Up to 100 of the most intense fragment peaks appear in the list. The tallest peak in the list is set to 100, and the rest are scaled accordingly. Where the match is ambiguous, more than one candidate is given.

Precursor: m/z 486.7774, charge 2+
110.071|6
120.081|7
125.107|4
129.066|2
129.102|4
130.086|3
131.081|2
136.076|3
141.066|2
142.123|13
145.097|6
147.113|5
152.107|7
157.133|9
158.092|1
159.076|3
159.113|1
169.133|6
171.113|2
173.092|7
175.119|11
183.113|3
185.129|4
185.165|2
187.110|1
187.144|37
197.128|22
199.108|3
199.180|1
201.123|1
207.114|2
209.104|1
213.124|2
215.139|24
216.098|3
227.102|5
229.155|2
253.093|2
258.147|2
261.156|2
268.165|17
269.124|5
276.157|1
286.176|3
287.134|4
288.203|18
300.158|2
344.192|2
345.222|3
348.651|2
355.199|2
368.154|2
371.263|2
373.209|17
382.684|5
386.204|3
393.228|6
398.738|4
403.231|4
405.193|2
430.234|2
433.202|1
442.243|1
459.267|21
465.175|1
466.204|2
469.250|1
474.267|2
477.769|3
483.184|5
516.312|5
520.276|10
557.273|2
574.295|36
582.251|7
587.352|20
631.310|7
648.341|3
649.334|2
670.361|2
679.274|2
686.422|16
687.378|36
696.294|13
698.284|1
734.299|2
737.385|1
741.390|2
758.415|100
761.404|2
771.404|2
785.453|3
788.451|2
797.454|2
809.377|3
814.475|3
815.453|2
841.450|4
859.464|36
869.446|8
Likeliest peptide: LTALDNGLR [0.99]
Modifications: none
Elemental formula: C41H73N13O14
Mass error: +0.3 ppm
Matched intensity: 59%
Bond coverage: 8 of 8
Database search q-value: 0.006
Assigned peaks: 145.097 internal TA-CO; 157.133 internal AL-CO; 158.092 y1-NH3; 171.113 internal GL; 173.092 internal TA; 175.119 y1; 185.129 internal AL; 187.144 a2; 197.128 b2-H2O; 215.139 b2; 268.165 b3-H2O; 286.176 b3; 288.203 y2; 300.158 internal ALD; 344.192 y6++; 345.222 y3; 430.234 y8++; 442.243 y4-NH3; 459.267 y4; 477.769 parent-H2O++; 557.273 y5-NH3; 574.295 y5; 687.378 y6; 741.390 y7-NH3; 758.415 y7; 841.450 y8-H2O; 859.464 y8
Probable second peptide in the scan: ASQVAIDIR, charge 2, m/z 486.78; its peaks: 159.076 b2; 287.134 b3; 386.204 b4; 403.231 y3; 516.312 y4; 587.352 y5; 686.422 y6; 814.475 y7

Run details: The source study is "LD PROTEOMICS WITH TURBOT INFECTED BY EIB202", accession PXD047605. Sample origin: Scophthalmus maximus. The sample: material: liver lipid droplets; time: 48 hours post-injection; treatment: PBS injection (control). Peptides were generated by digestion with trypsin. Acquisition details: instrument Q Exactive HF, fragmentation HCD.